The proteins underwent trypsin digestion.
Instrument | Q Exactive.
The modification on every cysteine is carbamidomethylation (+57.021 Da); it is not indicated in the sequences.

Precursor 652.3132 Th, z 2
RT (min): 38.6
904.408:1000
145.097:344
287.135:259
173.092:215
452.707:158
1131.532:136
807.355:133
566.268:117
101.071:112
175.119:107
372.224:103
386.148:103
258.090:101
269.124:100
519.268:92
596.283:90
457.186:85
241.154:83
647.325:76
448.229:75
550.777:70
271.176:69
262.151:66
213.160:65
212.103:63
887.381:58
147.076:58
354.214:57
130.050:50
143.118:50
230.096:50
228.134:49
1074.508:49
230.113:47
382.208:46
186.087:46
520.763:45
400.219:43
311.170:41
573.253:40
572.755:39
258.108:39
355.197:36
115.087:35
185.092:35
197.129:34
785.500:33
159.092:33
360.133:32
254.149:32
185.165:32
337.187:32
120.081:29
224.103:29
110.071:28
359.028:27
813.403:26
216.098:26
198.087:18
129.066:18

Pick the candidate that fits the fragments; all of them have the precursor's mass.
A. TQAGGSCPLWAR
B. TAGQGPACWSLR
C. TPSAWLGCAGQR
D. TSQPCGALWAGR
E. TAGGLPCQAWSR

E
b and y ions matched to peaks: 3 for A, 6 for B, 1 for C, 2 for D and 15 for E.

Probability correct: 0.99
Annotated peaks: Q immonium at 101.071, int. AG at 129.066, a2 at 145.097, W immonium at 159.092, b2 at 173.092, y1 at 175.119, int. AGG at 186.087, b3-18 at 212.103, int. GGL at 228.134, int. PC-28 at 230.096, b3 at 230.113, int. PC at 258.090, y2 at 262.151, b4-18 at 269.124, b4 at 287.135, int. CQA at 360.133, a5 at 372.224, b5-18 at 382.208, int. PCQ at 386.148, b5 at 400.219, y3 at 448.229, y7^2 at 452.707, int. PCQA at 457.186, y4 at 519.268, y10^2 at 566.268, y5 at 647.325, y6 at 807.355, y7-17 at 887.381, y7 at 904.408, y9 at 1074.508, y10 at 1131.532